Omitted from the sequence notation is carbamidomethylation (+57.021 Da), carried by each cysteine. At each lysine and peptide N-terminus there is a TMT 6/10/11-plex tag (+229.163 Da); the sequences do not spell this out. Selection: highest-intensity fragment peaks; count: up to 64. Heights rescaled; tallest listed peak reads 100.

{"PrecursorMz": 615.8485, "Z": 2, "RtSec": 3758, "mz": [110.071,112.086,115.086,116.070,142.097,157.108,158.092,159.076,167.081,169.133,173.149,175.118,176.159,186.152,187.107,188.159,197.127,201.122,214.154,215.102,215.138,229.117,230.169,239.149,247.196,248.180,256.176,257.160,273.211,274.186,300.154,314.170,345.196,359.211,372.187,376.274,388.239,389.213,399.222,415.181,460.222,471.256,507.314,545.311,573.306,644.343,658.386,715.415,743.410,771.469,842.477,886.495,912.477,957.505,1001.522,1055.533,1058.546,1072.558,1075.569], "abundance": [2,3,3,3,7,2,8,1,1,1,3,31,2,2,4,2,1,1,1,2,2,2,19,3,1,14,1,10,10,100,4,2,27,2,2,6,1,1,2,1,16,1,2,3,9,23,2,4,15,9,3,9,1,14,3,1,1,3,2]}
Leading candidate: DRRGQDVR
Certainty: very likely
Alternatives: none
Modifications: only the fixed ones | Monoisotopic mass: 1229.6792 Da | Precursor error: +2.7 ppm | Explained intensity: 58% | Bond coverage: 4 of 7 | Protein match: Magnesium-dependent phosphatase 1 (MDP1, Q86V88) | Species: Homo sapiens | Observed mass: 1229.682 Da | Order not fixed by the main ion series: R2-Q5
Fragment annotation: 175.118 -> y1, 274.186 -> y2, 389.213 -> y3, 886.495 -> y7, 345.196 -> b1, 842.477 -> b5, 957.505 -> b6, 157.108 -> y1-H2O, 158.092 -> y1-NH3, 256.176 -> y2-H2O, 257.160 -> y2-NH3, 372.187 -> y3-NH3, 187.107 -> internal DV-CO, 215.102 -> internal DV, 112.086 -> immonium R-NH3, 230.169 -> cleaved tag

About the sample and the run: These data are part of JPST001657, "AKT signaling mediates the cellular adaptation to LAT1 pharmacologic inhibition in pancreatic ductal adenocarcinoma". Sample source (organism): Homo sapiens. Cleaved with trypsin. Measurements were performed with Q Exactive as the instrument.